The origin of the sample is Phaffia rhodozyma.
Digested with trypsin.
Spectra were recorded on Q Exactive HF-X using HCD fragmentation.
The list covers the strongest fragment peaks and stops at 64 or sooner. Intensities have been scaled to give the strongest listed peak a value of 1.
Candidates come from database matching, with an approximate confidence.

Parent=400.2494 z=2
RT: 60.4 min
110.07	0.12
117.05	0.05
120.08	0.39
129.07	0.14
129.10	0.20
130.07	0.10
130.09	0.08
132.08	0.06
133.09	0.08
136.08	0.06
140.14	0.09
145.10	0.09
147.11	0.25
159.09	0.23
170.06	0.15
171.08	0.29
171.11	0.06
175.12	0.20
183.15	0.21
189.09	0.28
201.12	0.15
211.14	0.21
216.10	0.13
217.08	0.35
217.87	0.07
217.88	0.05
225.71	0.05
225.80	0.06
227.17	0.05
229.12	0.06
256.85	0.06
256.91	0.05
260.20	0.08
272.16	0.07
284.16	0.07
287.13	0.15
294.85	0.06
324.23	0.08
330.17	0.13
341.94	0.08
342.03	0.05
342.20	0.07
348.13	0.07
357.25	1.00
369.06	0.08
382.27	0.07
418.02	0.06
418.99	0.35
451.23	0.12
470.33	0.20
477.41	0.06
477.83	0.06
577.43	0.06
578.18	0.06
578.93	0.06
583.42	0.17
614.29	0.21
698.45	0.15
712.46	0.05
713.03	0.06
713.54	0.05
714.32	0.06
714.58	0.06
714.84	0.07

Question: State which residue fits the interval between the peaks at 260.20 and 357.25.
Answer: Measured gap 97.05 versus residue mass 97.05: a match to proline (P).

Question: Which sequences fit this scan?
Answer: TDLLPLK - 99%

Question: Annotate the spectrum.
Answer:
  147.11 y1
  260.20 y2
  357.25 y3
  470.33 y4
  583.42 y5
  698.45 y6
  217.08 b2
  330.17 b3
  129.10 y1-H2O
  130.09 y1-NH3
  189.09 a2
  324.23 internal LLP
  342.20 internal DLL

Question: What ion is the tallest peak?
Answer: For m/z 357.25, the assignment is y3: the last 3 residues (PLK), charge 1+.

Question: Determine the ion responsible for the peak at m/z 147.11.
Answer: The ion y1 gives the peak at m/z 147.11; it corresponds to the last residue (K), charge 1+.

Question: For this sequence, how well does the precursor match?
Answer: Against the calculated m/z of 400.2498, the error is -1.1 ppm.